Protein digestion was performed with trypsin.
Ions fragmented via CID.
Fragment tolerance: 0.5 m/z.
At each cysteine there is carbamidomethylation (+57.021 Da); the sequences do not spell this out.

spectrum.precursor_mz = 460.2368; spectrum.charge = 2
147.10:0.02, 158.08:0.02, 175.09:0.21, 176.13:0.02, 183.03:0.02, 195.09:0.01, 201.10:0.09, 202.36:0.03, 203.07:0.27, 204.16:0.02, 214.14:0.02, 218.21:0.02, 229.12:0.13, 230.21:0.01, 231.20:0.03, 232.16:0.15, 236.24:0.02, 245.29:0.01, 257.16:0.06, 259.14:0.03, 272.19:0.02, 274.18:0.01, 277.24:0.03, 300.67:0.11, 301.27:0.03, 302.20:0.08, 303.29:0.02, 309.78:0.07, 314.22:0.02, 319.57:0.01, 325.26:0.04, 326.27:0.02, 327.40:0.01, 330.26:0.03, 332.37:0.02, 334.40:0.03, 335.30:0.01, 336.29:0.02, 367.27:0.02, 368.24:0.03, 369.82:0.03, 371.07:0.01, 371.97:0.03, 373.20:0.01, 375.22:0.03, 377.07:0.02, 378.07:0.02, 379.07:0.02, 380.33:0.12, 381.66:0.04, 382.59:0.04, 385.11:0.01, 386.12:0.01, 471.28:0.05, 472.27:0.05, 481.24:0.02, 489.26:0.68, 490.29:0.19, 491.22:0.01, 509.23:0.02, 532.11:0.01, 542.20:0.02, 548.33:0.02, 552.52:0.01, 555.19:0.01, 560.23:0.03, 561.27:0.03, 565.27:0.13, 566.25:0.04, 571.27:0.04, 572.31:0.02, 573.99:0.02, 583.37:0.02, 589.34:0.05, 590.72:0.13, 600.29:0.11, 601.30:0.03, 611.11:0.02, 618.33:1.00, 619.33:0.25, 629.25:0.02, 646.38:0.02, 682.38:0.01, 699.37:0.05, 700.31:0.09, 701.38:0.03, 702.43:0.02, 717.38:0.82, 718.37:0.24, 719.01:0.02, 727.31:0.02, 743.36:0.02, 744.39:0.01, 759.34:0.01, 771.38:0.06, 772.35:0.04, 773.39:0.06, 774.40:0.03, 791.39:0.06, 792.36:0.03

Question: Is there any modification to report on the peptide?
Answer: Negative.

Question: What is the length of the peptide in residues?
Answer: A total of 8 residues.

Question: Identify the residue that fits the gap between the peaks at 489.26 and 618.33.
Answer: Measured gap 129.07 versus residue mass 129.04: a match to glutamate (E).

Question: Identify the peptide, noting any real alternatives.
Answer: AMVEEGRK
How sure: very strong

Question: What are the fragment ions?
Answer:
  618.33 y5
  717.38 y6
  489.26 y4
  203.07 b2
  619.33 y5 iso1
  718.37 y6 iso1
  175.09 a2
  490.29 y4 iso1
  600.29 y5-H2O
  300.67 y5-H2O^2
  700.31 y6-NH3
  302.20 b3
  773.39 b7
  471.28 y4-H2O
  699.37 y6-H2O
  701.38 y6-NH3 iso1
  560.23 b5
  774.40 b7 iso1
  147.10 y1

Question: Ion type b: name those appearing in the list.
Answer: b2, b3, b5 and b7.